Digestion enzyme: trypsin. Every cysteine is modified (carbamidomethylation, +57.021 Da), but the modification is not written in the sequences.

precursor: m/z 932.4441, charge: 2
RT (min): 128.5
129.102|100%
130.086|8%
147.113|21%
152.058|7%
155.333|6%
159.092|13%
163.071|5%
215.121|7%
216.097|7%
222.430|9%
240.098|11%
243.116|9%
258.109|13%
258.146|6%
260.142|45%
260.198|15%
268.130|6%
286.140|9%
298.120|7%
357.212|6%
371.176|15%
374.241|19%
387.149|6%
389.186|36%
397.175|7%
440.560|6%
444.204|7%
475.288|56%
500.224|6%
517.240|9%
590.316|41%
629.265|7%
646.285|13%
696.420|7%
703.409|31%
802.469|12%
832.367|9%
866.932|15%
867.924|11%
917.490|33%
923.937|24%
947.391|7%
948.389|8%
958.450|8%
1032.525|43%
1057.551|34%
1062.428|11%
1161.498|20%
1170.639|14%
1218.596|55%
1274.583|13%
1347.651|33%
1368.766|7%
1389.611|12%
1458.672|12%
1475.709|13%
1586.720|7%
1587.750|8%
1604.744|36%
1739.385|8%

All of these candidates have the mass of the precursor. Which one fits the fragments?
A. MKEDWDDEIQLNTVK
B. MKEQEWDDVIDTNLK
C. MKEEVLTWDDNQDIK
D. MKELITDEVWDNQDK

B - MKEQEWDDVIDTNLK. Counting the matched b and y ions gives 6 for A, 24 for B, 8 for C and 7 for D.

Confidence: very strong, 99%
Identified fragments: [(129.10, "y1-18"), (130.09, "y1-17"), (147.11, "y1"), (159.09, "imm. W"), (216.10, "int. TN"), (240.10, "int. EQ-18"), (243.12, "b2-17"), (258.11, "int. EQ"), (258.15, "int. KE"), (260.14, "b2"), (260.20, "y2"), (357.21, "y3-17"), (371.18, "b3-18"), (374.24, "y3"), (387.15, "int. EQE"), (389.19, "b3"), (475.29, "y4"), (500.22, "b4-17"), (517.24, "b4"), (590.32, "y5"), (629.27, "b5-17"), (646.29, "b5"), (703.41, "y6"), (802.47, "y7"), (832.37, "b6"), (866.93, "y14^2+"), (917.49, "y8"), (923.94, "precursor-17^2+"), (947.39, "b7"), (948.39, "b7 isotope"), (1032.53, "y9"), (1062.43, "b8"), (1161.50, "b9"), (1218.60, "y10"), (1274.58, "b10"), (1347.65, "y11"), (1389.61, "b11"), (1458.67, "y12-17"), (1475.71, "y12"), (1586.72, "y13-18"), (1604.74, "y13")]